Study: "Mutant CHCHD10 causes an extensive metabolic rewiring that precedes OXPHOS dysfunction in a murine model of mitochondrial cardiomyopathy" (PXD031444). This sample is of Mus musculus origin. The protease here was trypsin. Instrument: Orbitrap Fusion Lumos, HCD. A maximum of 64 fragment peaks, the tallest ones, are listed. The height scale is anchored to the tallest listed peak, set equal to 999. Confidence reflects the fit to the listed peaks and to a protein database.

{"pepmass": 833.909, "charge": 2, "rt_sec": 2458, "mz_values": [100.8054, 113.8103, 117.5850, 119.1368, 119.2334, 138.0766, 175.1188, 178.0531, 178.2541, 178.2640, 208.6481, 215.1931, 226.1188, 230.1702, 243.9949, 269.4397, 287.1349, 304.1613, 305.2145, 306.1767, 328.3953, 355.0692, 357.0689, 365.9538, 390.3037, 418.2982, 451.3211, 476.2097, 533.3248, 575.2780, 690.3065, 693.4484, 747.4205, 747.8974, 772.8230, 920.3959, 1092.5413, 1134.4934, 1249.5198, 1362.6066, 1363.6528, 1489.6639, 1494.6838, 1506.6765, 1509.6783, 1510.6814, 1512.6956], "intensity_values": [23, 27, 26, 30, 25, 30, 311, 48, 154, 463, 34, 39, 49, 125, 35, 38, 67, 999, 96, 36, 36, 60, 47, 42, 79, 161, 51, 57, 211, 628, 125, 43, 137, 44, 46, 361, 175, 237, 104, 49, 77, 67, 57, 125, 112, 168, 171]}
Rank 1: (tmtpro)-IDVDTEDVGDER [firm, 99%]
Calculated mass: 1665.8018 Da
Intensity explained: 62%
Cleavages seen: 8 of 11
Protein match: Tudor and KH domain-containing protein (Tdrkh, Q80VL1)
Location: 86-97
Taxon: Mus musculus
Precursor neutral mass: 1665.803 Da
Order not fixed by the main ion series: V3-D4, T5-E6, G9-D10
Peak labels: 175.1188 is y1; 287.1349 is y2-NH3; 304.1613 is y2; 305.2145 is cleaved tag; 390.3037 is a1; 418.2982 is b1; 476.2097 is y4; 533.3248 is b2; 575.2780 is y5; 690.3065 is y6; 747.4205 is b4; 920.3959 is y8; 1092.5413 is b7; 1134.4934 is y10; 1249.5198 is y11; 1363.6528 is b10